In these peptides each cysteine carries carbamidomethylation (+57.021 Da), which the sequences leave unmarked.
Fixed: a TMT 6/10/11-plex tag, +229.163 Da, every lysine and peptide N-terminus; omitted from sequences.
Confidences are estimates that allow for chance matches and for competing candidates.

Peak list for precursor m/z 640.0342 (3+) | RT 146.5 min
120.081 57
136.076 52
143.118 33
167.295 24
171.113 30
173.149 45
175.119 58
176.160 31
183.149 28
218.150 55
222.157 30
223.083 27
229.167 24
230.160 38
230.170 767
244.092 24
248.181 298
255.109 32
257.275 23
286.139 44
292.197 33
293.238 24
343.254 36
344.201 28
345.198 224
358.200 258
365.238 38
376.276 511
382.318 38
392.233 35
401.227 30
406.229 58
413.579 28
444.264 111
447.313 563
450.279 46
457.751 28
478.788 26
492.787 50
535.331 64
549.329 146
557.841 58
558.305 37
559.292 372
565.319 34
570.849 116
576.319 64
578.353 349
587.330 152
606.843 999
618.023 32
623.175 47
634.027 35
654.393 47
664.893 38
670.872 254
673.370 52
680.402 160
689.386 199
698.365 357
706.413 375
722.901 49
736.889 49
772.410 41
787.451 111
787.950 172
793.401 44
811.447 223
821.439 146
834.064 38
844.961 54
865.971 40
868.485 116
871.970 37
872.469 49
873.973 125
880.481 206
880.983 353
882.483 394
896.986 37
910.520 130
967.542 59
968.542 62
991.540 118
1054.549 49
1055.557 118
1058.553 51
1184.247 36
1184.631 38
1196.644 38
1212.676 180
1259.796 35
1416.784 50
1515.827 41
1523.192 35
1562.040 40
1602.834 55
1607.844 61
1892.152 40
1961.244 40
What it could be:
#1 DVDRIVGLDQMAK (confidence 0.99)
Modified residues: only the fixed ones; Monoisotopic mass: 1917.0759 Da; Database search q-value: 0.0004; Species: Homo sapiens; Measured neutral mass: 1917.081 Da; Order taken from the database: I5-V6
Annotated peaks: 376.28 (y1), 447.31 (y2), 578.35 (y3), 706.41 (y4), 821.44 (y5), 991.54 (y7), 680.40 (y10²⁺), 787.45 (y12²⁺), 345.20 (b1), 444.26 (b2), 559.29 (b3), 358.20 (b4²⁺), 492.79 (b7²⁺), 549.33 (b8²⁺), 1212.68 (b9), 606.84 (b9²⁺), 670.87 (b10²⁺), 689.39 (y4-NH3), 698.37 (b4-NH3), 811.45 (b5-NH3), 406.23 (b5-NH3²⁺), 910.52 (b6-NH3), 967.54 (b7-NH3), 634.03 (parent-H2O³⁺), 143.12 (internal GL-CO), 171.11 (internal GL), 244.09 (internal DQ), 286.14 (internal GLD), 230.17 (intact tag), 787.95 (y12²⁺ M+1), 968.54 (b7-NH3 M+1)

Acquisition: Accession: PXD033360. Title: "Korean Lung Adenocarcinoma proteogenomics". Material from Homo sapiens was analysed. The sample: material: lung tissue; clinical group: never-smoker lung adenocarcinoma without EGFR or ALK alteration; extract: tryptic peptides, high-pH reversed-phase fraction, global proteome; fraction: 18. enzyme=trypsin. Instrument used: Q Exactive. Fragmentation used: HCD.